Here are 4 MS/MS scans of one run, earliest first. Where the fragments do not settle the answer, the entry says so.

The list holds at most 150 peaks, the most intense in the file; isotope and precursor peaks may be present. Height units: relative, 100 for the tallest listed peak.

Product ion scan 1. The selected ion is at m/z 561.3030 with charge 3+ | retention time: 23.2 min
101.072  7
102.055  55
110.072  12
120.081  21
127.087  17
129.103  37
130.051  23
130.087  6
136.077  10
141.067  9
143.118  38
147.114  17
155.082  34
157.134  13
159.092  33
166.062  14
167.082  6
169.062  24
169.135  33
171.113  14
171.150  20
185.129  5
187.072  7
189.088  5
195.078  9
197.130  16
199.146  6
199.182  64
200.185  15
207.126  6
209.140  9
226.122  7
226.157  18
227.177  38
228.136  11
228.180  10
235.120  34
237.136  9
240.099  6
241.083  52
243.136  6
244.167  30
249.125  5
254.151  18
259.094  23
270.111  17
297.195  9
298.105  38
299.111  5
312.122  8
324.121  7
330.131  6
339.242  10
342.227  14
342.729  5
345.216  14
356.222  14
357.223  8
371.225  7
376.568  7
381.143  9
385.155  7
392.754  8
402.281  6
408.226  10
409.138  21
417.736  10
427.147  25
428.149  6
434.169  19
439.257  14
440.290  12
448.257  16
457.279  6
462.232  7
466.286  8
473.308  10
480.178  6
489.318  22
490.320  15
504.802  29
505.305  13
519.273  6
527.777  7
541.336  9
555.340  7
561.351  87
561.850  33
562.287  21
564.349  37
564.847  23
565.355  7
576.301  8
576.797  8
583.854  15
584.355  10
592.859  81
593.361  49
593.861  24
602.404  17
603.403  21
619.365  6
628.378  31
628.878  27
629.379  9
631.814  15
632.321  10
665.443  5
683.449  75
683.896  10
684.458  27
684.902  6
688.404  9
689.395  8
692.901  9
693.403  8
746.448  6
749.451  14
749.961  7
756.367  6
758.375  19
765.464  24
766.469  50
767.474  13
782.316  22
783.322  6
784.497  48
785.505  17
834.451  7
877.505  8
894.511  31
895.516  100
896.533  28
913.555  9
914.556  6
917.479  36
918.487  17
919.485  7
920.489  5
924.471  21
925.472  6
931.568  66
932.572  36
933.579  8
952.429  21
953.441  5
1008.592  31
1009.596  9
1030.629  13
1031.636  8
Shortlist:
- EGEE(-18.01)AGPVFTPIKTPK: low
- EGE(-18.01)EAGPVFTPIKTPK: very low
These differ only in where the modification sits.
Annotated peaks, assuming the first:
a1: 102.055
immonium F: 120.081
y1-H2O: 129.103
y1-NH3: 130.087
y1: 147.114
b2-H2O: 169.062
b2: 187.072
AGP internal: 226.122
y2-H2O: 226.157
E(-18.01)AG internal: 240.099
y2: 244.167
GPV internal: 254.151
b3-H2O: 298.105
b3-H2O isotope: 299.111
EE(-18.01)A internal: 312.122
PIK internal: 339.242
y6++: 342.227
y6++ isotope: 342.729
y3: 345.216
y7++: 392.754
b4-H2O: 409.138
b4: 427.147
b4 isotope: 428.149
TPIK internal: 440.290
y8-H2O++: 457.279
y8++: 466.286
y4: 473.308
b5-H2O: 480.178
y10-H2O++: 555.340
y10++: 564.349
y10++ isotope: 564.847
y11-H2O++: 583.854
y11-H2O++ isotope: 584.355
y11++: 592.859
y11++ isotope: 593.361
y11++ 2nd isotope: 593.861
y12-H2O++: 619.365
y12++: 628.378
y12++ isotope: 628.878
y12++ 2nd isotope: 629.379
y6-H2O: 665.443
y6: 683.449
y13++: 683.896
y6 isotope: 684.458
y7: 784.497
y7 isotope: 785.505
y8-H2O: 913.555
y8-H2O isotope: 914.556
y8: 931.568
y8 isotope: 932.572
y8 2nd isotope: 933.579
y9: 1030.629
y9 isotope: 1031.636

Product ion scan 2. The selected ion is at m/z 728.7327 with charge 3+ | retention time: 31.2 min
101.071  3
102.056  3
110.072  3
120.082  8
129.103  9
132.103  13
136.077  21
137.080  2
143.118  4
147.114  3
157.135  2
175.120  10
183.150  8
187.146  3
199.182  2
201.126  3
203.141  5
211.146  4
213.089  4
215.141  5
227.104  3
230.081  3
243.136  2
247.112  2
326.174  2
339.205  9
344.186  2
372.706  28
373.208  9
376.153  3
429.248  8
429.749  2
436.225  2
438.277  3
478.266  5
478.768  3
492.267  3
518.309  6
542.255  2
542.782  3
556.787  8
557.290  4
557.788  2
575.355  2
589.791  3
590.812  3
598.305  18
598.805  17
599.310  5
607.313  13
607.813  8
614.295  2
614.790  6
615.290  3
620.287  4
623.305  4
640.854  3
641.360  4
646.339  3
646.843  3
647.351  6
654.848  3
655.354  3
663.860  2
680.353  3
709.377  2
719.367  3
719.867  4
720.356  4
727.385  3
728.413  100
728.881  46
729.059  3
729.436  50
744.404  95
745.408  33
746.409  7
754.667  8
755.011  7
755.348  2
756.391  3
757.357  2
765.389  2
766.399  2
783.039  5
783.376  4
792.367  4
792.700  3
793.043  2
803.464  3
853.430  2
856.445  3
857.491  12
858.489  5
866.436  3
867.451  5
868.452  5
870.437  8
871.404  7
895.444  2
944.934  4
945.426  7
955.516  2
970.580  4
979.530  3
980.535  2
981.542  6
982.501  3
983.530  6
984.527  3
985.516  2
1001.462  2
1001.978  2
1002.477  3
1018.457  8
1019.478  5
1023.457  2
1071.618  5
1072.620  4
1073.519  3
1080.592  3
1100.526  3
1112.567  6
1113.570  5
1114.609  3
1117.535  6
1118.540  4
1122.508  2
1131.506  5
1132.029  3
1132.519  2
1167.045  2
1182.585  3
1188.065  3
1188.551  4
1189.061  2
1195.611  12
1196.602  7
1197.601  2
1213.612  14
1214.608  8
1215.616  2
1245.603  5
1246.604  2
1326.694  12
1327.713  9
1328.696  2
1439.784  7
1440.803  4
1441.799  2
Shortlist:
- LEERLDNLETLLPEASGKR with an M+1 precursor: high
PTMs: none; Cleavages seen: 12 of 18
Annotated peaks:
immonium E: 102.056
y1: 175.120
LP-CO internal: 183.150
LP internal: 211.146
a2: 215.141
PE internal: 227.104
b2: 243.136
a3: 344.186
y7++: 372.706
y7++ isotope: 373.208
y8++: 429.248
y8++ isotope: 429.749
b8++: 492.267
y5: 518.309
b9++: 556.787
b9++ isotope: 557.290
b9++ 2nd isotope: 557.788
b10-H2O++: 598.305
b10-H2O++ isotope: 598.805
b10-H2O++ 2nd isotope: 599.310
b10++: 607.313
b10++ isotope: 607.813
b5: 641.360
y6: 647.351
b11-H2O++: 654.848
b11-H2O++ isotope: 655.354
b11++: 663.860
y7: 744.404
y7 isotope: 745.408
y7 2nd isotope: 746.409
b6: 756.391
y8: 857.491
y8 isotope: 858.489
b7: 870.437
y9: 970.580
b8: 983.530
b8 isotope: 984.527
y10: 1071.618
y10 isotope: 1072.620
b9: 1112.567
b9 isotope: 1113.570
b10-H2O: 1195.611
b10: 1213.612
b10 isotope: 1214.608
b10 2nd isotope: 1215.616
b11: 1326.694
b12: 1439.784

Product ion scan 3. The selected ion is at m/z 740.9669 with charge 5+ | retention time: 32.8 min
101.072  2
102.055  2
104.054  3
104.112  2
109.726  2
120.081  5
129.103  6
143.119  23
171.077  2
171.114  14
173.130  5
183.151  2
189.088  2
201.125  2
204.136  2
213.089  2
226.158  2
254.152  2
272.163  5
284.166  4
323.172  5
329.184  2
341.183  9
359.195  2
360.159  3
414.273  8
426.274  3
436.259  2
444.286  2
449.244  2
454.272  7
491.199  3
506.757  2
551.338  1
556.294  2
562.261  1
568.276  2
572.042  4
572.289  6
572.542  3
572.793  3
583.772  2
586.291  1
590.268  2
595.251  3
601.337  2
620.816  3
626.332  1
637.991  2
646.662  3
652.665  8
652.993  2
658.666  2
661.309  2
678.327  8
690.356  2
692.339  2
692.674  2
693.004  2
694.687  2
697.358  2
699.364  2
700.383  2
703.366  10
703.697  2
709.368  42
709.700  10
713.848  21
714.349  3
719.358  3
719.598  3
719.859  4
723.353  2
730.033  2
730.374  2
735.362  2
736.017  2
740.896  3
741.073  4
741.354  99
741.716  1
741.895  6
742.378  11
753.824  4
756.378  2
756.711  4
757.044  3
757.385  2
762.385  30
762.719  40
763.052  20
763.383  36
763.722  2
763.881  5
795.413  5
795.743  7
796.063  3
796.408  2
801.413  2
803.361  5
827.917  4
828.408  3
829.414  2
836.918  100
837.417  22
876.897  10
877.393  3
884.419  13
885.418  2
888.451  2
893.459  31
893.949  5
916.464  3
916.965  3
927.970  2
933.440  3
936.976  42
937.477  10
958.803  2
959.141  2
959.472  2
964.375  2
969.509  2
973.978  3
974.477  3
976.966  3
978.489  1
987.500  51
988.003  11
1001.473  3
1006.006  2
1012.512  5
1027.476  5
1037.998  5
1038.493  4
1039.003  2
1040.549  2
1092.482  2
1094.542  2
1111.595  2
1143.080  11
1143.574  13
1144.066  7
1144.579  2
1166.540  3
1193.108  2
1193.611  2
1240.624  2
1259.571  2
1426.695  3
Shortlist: unknown

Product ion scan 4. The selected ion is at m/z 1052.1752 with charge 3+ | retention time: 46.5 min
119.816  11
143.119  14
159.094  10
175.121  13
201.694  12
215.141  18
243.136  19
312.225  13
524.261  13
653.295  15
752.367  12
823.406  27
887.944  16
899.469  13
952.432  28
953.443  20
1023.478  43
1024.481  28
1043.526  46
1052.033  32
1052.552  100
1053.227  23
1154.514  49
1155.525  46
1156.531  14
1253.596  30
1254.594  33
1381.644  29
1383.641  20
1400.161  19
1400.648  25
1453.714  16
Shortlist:
- ELLNSDARPYGGSGLGNAGAVMAEAVESFDR with an M+1 precursor: medium
- ELLNSDARPYGGSGLGN(+0.98)AGAVMAEAVESFDR: very low
The extra dalton could be deamidation or an isotope peak.
Annotated peaks, assuming the first:
y1: 175.121
a2: 215.141
b2: 243.136
y5: 653.295
y6: 752.367
y7: 823.406
b8: 899.469
y8: 952.432
y8 isotope: 953.443
y9: 1023.478
y9 isotope: 1024.481
y10: 1154.514
y10 isotope: 1155.525
y10 2nd isotope: 1156.531
y11: 1253.596
y11 isotope: 1254.594
y13: 1381.644

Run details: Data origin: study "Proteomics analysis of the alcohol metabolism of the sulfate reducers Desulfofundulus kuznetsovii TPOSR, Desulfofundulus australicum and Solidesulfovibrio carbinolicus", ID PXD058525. Conditions of this sample: material: cells; genotype: wild type; treatment: electron donor: methanol; dose: 20 mM; medium: sulfate basal medium with cobalt and vitamin B12; time: mid-exponential phase. Digestion was done with trypsin. Instrument: Orbitrap Exploris 480; fragmentation: HCD.